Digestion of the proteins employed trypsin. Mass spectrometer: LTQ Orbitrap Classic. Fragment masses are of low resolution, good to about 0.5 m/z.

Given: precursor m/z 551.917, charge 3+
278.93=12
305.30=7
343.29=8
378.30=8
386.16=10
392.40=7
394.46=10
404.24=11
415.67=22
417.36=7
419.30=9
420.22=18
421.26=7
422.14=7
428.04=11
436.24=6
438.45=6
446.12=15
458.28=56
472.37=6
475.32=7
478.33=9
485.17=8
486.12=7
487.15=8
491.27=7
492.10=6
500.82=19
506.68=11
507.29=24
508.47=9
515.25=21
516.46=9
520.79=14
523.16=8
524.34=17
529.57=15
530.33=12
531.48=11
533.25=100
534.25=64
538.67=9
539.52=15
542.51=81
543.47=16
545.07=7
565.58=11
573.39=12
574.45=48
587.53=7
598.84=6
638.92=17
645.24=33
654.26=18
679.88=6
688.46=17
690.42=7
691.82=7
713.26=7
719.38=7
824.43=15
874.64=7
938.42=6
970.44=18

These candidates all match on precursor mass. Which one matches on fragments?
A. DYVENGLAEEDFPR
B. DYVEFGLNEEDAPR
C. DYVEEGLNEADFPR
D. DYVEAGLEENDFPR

B, DYVEFGLNEEDAPR.

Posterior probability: 0.99
Assigned peaks:
343.29 y3+
378.30 b3+
415.67 y7++
458.28 y4+
472.37 y8++
500.82 y9++
507.29 b4+
508.47 b4+ iso1
574.45 y10++
598.84 b10++
638.92 y11++
654.26 b5+
688.46 y12++
691.82 b12++
824.43 b7+
938.42 b8+